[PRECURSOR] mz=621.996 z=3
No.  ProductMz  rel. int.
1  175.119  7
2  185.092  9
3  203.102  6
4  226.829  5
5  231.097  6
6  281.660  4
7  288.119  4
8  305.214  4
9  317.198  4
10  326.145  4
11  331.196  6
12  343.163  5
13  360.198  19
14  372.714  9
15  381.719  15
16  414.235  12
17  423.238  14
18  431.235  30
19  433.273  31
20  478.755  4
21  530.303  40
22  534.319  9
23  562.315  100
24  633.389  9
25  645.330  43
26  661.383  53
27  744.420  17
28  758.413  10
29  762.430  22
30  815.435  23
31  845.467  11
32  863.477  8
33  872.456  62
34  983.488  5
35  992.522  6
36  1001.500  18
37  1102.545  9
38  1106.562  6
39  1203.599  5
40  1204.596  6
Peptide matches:
- [TMTpro]-QEVTTEGGLDVAGQR (0.99)
Mods: a TMTpro tag on the N-terminus; Elemental formula: C71[13C]7H131N21[15N]2O29; Monoisotopic mass: 1862.9659 Da; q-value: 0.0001; Observed mass: 1862.966 Da; Order taken from the database: G13-Q14
Identified fragments:
* 175.12 = y1
* 185.09 = internal TT-H2O
* 203.10 = internal TT
* 231.10 = internal TE
* 288.12 = internal TEG
* 305.21 = tag ion
* 343.16 = internal GGLD
* 360.20 = y3
* 431.24 = y4
* 433.27 = b1
* 530.30 = y5
* 534.32 = a2
* 562.32 = b2
* 633.39 = a3
* 645.33 = y6
* 661.38 = b3
* 744.42 = b4-H2O
* 758.41 = y7
* 762.43 = b4
* 815.44 = y8
* 845.47 = b5-H2O
* 863.48 = b5
* 872.46 = y9
* 983.49 = y10-H2O
* 992.52 = b6
* 1001.50 = y10
* 1102.55 = y11
* 1106.56 = b8
* 1203.60 = y12
* 1204.60 = y12+i

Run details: Enzyme used for proteolysis: trypsin. Instrument of acquisition: Orbitrap Fusion Lumos.